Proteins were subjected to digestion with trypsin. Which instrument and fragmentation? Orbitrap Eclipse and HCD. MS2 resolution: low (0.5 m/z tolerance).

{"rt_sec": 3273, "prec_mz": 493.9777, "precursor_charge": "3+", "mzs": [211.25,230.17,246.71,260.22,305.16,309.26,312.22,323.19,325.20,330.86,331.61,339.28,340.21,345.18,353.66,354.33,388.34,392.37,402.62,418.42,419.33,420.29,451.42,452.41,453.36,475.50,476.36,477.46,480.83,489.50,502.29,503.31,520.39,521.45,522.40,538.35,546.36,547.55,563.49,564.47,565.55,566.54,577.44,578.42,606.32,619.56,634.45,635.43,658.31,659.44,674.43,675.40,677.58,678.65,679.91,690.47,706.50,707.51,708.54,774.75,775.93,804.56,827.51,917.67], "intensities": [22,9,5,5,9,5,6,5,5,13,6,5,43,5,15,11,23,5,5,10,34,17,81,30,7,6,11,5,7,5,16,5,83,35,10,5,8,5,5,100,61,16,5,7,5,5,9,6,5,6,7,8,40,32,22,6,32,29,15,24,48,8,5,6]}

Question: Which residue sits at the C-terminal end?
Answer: Lysine, written K.

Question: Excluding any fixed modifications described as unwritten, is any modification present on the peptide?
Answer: Yes, modified as follows: a TMTpro tag on the N-terminus and a TMTpro tag on K7.

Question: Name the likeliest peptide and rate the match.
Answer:
  (tmtpro)-NTWPILK(tmtpro), probability 99%

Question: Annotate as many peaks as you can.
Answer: b1 at 419.33 | y1 at 451.42 | y1 isotope at 452.41 | y5++ at 480.83 | b2-H2O at 502.29 | b2 at 520.39 | b2 isotope at 521.45 | y2 at 564.47 | y3 at 677.58 | b3 at 706.50 | y4 at 774.75

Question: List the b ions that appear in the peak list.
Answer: b1, b2 and b3.

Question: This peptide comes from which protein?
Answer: Phosphatidylinositol 4,5-bisphosphate 5-phosphatase A (Inpp5j, P59644), residues 636 to 642.